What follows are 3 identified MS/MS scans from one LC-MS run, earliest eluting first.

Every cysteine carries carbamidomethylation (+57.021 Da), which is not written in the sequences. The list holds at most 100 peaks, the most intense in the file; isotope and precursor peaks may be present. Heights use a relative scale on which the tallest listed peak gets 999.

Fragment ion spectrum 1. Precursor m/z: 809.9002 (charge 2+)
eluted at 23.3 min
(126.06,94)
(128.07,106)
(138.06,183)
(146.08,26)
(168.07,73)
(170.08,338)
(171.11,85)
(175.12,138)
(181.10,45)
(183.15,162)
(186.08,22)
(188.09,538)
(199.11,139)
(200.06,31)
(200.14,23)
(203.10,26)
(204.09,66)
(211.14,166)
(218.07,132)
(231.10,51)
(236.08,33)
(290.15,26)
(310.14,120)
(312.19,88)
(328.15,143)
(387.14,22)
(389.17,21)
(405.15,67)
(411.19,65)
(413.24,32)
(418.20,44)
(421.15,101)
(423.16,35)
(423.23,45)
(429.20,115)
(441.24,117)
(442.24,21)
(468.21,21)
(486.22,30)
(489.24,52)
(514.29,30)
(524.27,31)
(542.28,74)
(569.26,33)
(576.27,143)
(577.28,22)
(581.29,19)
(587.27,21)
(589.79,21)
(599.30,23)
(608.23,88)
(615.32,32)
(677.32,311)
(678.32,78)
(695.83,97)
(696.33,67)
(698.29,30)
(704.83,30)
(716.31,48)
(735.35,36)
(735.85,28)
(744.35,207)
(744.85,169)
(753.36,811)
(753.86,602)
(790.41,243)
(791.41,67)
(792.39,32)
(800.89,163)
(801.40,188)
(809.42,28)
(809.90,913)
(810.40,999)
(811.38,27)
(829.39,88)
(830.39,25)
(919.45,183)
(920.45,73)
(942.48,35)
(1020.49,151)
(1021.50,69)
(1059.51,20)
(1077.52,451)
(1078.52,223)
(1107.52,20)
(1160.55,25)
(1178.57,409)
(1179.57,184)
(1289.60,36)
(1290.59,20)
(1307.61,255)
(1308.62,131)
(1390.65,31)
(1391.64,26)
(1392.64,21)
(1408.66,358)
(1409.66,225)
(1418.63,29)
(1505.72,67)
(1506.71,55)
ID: IPTETGTEITSAQDR (prob. 99%)
Annotated peaks: 175.12 y1 | 290.15 y2 | 418.20 y3 | 489.24 y4 | 576.27 y5 | 677.32 y6 | 790.41 y7 | 919.45 y8 | 1020.49 y9 | 1077.52 y10 | 1178.57 y11 | 589.79 y11 2+ | 1307.61 y12 | 1408.66 y13 | 704.83 y13 2+ | 1505.72 y14 | 753.36 y14 2+ | 211.14 b2 | 312.19 b3 | 441.24 b4 | 542.28 b5 | 599.30 b6 | 829.39 b8 | 942.48 b9 | 1059.51 y10-H2O | 1160.55 y11-H2O | 1289.60 y12-H2O | 1390.65 y13-H2O | 695.83 y13-H2O 2+ | 744.35 y14-H2O 2+ | 423.23 b4-H2O | 524.27 b5-H2O | 581.29 b6-H2O | 183.15 a2 | 413.24 a4 | 514.29 a5 | 801.40 a8 | 800.89 prec-H2O 2+ | 809.90 prec 2+ | 171.11 int(PT-CO) | 181.10 int(PT-H2O) | 199.11 int(PT) | 203.10 int(TE-CO) | 231.10 int(TE) | 310.14 int(PTE-H2O) | 328.15 int(PTE) | 389.17 int(TETG) | 429.20 int(PTET) | 486.22 int(PTETG) | 587.27 int(PTETGT) | 442.24 b4 isotope | 577.28 y5 isotope | 678.32 y6 isotope | 696.33 y13-H2O 2+ isotope | 744.85 y14-H2O 2+ isotope | 753.86 y14 2+ isotope | 791.41 y7 isotope | 810.40 prec 2+ isotope | 830.39 b8 isotope | 920.45 y8 isotope | 1021.50 y9 isotope | 1078.52 y10 isotope | 1179.57 y11 isotope | 1290.59 y12-H2O isotope | 1308.62 y12 isotope | 1391.64 y13-H2O isotope | 1392.64 y13-H2O 2nd isotope | 1409.66 y13 isotope | 1506.71 y14 isotope

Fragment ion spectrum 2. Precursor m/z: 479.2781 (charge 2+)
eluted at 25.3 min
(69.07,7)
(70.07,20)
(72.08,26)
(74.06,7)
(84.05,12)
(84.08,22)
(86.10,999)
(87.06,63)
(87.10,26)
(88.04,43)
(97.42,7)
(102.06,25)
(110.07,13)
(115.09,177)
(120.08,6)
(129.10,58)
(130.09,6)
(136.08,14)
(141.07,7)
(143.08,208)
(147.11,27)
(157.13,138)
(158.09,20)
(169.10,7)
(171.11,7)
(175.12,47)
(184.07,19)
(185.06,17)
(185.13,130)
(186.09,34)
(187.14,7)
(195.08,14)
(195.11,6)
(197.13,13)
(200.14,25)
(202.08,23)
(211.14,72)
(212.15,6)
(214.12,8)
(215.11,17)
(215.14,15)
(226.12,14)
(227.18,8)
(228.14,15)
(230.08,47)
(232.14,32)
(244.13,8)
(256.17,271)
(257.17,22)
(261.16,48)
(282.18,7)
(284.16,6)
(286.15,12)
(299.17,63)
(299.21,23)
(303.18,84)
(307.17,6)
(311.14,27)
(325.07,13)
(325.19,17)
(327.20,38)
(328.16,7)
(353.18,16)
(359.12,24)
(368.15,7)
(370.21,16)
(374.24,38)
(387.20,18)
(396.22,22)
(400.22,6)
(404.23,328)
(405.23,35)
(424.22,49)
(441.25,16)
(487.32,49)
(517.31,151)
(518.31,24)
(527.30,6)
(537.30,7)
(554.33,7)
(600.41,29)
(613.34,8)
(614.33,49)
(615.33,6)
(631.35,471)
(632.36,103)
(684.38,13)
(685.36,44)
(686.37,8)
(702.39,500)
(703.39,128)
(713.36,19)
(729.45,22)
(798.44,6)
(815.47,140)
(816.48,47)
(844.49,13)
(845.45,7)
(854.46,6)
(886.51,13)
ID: AALANLTAGR (prob. 99%)
Annotated peaks: 175.12 y1 | 232.14 y2 | 303.18 y3 | 404.23 y4 | 517.31 y5 | 631.35 y6 | 702.39 y7 | 815.47 y8 | 886.51 y9 | 143.08 b2 | 256.17 b3 | 327.20 b4 | 441.25 b5 | 554.33 b6 | 158.09 y1-NH3 | 215.11 y2-NH3 | 286.15 y3-NH3 | 387.20 y4-NH3 | 613.34 y6-H2O | 614.33 y6-NH3 | 307.17 y6-H2O 2+ | 684.38 y7-H2O | 685.36 y7-NH3 | 798.44 y8-NH3 | 424.22 b5-NH3 | 537.30 b6-NH3 | 115.09 a2 | 299.21 a4 | 157.13 int(AL-CO) | 185.13 int(AL) | 186.09 int(AN) | 187.14 int(LT-CO) | 197.13 int(LT-H2O) | 200.14 int(NL-CO) | 215.14 int(LT) | 228.14 int(NL) | 299.17 int(LAN) | 370.21 int(ALAN) | 400.22 int(ANLT) | 74.06 imm(T) | 86.10 imm(L/I) | 87.06 imm(N) | 87.10 imm(L/I) isotope | 257.17 b3 isotope | 405.23 y4 isotope | 518.31 y5 isotope | 615.33 y6-NH3 isotope | 632.36 y6 isotope | 686.37 y7-NH3 isotope | 703.39 y7 isotope | 816.48 y8 isotope
Likely interfering peptide: NDEILLNK, 2+, precursor 479.76. Ions: 147.11 y1 | 230.08 b2 | 261.16 y2 | 359.12 b3 | 374.24 y3 | 487.32 y4 | 600.41 y5 | 729.45 y6 | 844.49 y7

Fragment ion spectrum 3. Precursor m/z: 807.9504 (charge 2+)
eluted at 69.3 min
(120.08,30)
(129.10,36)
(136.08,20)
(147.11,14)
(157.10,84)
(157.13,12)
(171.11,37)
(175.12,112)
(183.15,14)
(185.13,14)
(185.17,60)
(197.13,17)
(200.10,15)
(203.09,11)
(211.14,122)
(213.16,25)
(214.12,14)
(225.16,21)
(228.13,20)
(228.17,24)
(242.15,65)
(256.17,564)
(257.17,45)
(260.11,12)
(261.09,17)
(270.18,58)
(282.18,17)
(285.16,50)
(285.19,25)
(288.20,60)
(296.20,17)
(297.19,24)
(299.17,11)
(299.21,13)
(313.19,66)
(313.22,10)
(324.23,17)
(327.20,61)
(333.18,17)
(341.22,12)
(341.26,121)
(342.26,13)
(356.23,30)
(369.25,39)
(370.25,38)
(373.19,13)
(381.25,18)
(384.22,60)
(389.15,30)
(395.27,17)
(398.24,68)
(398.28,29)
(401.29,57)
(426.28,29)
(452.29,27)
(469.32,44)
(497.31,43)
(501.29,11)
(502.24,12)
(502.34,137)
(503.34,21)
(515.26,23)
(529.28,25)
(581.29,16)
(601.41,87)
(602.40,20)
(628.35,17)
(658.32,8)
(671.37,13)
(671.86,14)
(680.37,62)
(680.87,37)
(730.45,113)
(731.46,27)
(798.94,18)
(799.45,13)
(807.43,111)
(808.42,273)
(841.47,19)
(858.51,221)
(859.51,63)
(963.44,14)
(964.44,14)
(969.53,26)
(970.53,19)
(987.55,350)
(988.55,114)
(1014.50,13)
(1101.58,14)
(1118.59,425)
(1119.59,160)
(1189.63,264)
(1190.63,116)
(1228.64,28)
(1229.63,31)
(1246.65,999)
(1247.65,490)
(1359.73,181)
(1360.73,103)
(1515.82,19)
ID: VGVIGAMEQEVTLLR (prob. 99%)
Annotated peaks: 175.12 y1 | 288.20 y2 | 401.29 y3 | 502.34 y4 | 601.41 y5 | 730.45 y6 | 858.51 y7 | 987.55 y8 | 1118.59 y9 | 1189.63 y10 | 1246.65 y11 | 1359.73 y12 | 680.37 y12 2+ | 1515.82 y14 | 157.10 b2 | 256.17 b3 | 369.25 b4 | 426.28 b5 | 497.31 b6 | 628.35 b7 | 1014.50 b10 | 841.47 y7-NH3 | 969.53 y8-H2O | 1228.64 y11-H2O | 1229.63 y11-NH3 | 671.37 y12-H2O 2+ | 671.86 y12-NH3 2+ | 129.10 a2 | 228.17 a3 | 341.26 a4 | 398.28 a5 | 469.32 a6 | 798.94 prec-H2O 2+ | 171.11 int(IG) | 185.17 int(VI-CO) | 203.09 int(AM) | 213.16 int(VI) | 242.15 int(IGA) | 260.11 int(GAM) | 261.09 int(ME) | 270.18 int(GVI) | 327.20 int(GVIG) | 341.22 int(VIGA) | 373.19 int(IGAM) | 389.15 int(MEQ) | 257.17 b3 isotope | 342.26 a4 isotope | 503.34 y4 isotope | 602.40 y5 isotope | 680.87 y12 2+ isotope | 731.46 y6 isotope | 799.45 prec-H2O 2+ isotope | 859.51 y7 isotope | 970.53 y8-H2O isotope | 988.55 y8 isotope | 1119.59 y9 isotope | 1190.63 y10 isotope | 1247.65 y11 isotope | 1360.73 y12 isotope

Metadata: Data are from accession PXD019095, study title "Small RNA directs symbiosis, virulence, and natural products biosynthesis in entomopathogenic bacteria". Organism(s): Photorhabdus laumondii. The study examines how the Hfq-dependent small RNA ArcZ controls specialized metabolite production in entomopathogenic bacteria by base-pairing with the mRNA of the repressor HexA. Label-free proteomics of bacterial cell pellets was used alongside transcriptomics to describe the regulon. Enzymatic digestion was performed using trypsin. MS instrument: Q Exactive.